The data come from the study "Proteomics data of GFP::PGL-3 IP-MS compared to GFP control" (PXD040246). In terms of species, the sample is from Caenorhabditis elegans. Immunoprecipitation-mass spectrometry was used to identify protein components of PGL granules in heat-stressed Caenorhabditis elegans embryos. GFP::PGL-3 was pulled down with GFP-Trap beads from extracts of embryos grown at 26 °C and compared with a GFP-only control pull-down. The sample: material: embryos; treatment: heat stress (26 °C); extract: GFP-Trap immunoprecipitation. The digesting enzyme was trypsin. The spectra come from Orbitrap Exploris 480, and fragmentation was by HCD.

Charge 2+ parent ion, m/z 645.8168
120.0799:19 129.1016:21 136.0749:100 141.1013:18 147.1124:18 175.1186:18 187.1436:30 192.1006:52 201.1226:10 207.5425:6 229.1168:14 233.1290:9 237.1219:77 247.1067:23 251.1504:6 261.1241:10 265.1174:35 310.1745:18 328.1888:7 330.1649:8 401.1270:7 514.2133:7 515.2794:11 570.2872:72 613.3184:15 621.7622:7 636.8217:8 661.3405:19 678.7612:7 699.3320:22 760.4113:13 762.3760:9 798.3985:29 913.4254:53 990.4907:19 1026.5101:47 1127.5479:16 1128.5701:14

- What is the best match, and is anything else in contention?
  YTLDVEPYYK
Certainty: very strong, 99%
Alternative assignments: none close

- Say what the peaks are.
  129.1016 [y_1-H2O], 136.0749 [immonium Y], 147.1124 [y_1], 201.1226 [int. LD-CO], 229.1168 [int. LD], 233.1290 [int. PY-CO], 237.1219 [a_2], 247.1067 [b_2-H2O], 261.1241 [int. PY], 265.1174 [b_2], 310.1745 [y_2], 330.1649 [int. TLD], 570.2872 [y_4], 699.3320 [y_5], 798.3985 [y_6], 913.4254 [y_7], 1026.5101 [y_8], 1127.5479 [y_9]

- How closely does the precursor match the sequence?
  Theory gives m/z 645.8163; the error is then +0.8 ppm.

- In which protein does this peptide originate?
  Conserved plasma membrane protein (CELE_F53B3.5, Q20713), residues 185 to 194.